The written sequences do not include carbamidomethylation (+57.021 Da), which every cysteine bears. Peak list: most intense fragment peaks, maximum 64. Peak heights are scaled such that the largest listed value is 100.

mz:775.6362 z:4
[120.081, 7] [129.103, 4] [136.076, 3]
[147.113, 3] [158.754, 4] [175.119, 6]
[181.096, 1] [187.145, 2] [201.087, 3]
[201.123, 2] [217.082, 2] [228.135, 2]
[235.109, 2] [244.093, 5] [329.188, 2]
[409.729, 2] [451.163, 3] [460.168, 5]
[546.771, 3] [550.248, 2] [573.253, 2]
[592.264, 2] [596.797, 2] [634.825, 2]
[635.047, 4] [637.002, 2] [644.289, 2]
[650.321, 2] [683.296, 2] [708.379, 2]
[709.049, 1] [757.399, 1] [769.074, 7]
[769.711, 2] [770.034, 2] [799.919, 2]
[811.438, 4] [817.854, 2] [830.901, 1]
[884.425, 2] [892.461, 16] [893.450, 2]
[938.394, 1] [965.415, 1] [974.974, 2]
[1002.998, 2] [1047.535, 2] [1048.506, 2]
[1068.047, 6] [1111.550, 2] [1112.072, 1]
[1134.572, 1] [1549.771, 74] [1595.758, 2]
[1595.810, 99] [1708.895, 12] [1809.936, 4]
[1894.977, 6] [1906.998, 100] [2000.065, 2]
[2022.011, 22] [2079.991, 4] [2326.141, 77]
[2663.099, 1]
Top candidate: SENEIASFSLDPTLPSVESQHQITEGKR
How sure: 90%
Precursor error: +0.0 ppm; Share of listed intensity explained: 50%; Backbone bonds with an ion: 11 of 27; Measured neutral mass: 3098.516 Da; Order not fixed by the main ion series: S1-E2, N3-E4, S7-S9, P15-K27
Assignments:
m/z 120.081: imm(F)
m/z 175.119: y1
m/z 201.123: internal SL
m/z 217.082: b2
m/z 235.109: internal SF
m/z 244.093: internal EN
m/z 460.168: b4
m/z 573.253: b5
m/z 644.289: b6
m/z 965.415: b9
m/z 1002.998: y18-17^2+
m/z 1068.047: y19^2+
m/z 1595.810: y14
m/z 1708.895: y15
m/z 1809.936: y16
m/z 1906.998: y17
m/z 2022.011: y18

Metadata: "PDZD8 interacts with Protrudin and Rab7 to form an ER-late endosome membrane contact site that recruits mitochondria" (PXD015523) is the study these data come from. Sample organism: Homo sapiens. Conditions of this sample: strain: HCT116; material: cells; treatment: DSP crosslinking; extract: immunoprecipitation, on-bead tryptic digest. The protein sample was treated with trypsin for digestion. The instrument used was Q Exactive Plus. Note that fragments of known charge are reported as if singly charged.